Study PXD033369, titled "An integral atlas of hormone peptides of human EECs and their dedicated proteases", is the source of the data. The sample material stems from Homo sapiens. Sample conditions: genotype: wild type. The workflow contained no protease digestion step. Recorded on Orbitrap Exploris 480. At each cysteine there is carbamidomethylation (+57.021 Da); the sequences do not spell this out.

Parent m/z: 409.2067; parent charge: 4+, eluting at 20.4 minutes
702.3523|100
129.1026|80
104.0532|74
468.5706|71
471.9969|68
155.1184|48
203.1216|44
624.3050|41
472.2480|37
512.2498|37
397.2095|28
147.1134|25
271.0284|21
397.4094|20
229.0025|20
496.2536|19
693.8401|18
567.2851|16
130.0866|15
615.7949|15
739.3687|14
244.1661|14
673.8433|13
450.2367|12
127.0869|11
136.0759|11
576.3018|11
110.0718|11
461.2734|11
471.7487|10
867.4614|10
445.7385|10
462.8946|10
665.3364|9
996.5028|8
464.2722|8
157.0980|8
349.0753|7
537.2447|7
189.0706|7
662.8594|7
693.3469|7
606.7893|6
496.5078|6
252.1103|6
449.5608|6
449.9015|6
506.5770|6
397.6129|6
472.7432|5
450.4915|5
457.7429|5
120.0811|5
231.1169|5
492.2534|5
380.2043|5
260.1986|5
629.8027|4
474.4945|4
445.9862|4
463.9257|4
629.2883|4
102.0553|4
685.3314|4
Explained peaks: 147.1134 y1, 260.1986 y2, 461.2734 y4, 576.3018 y5, 739.3687 y6, 867.4614 y7, 996.5028 y8, 567.2851 y9 2+, 624.3050 y10 2+, 673.8433 y11 2+, 449.5608 y11 3+, 702.3523 y12 2+, 468.5706 y12 3+, 512.2498 y13 3+, 231.1169 b2, 129.1026 y1-H2O, 130.0866 y1-NH3, 615.7949 y10-NH3 2+, 693.3469 y12-H2O 2+, 693.8401 y12-NH3 2+, 203.1216 a2, 157.0980 int(GV), 189.0706 int(MG), 252.1103 int(NH), 102.0553 imm. E, 104.0532 imm. M, 110.0718 imm. H, 136.0759 imm. Y
Matches:
1. VMGVNHEKYDNSLK 99%
PTMs: none
Monoisotopic mass: 1632.7930 Da
Error: +2.9 ppm
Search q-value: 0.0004
Source protein: Glyceraldehyde-3-phosphate dehydrogenase (GAPDH, P04406)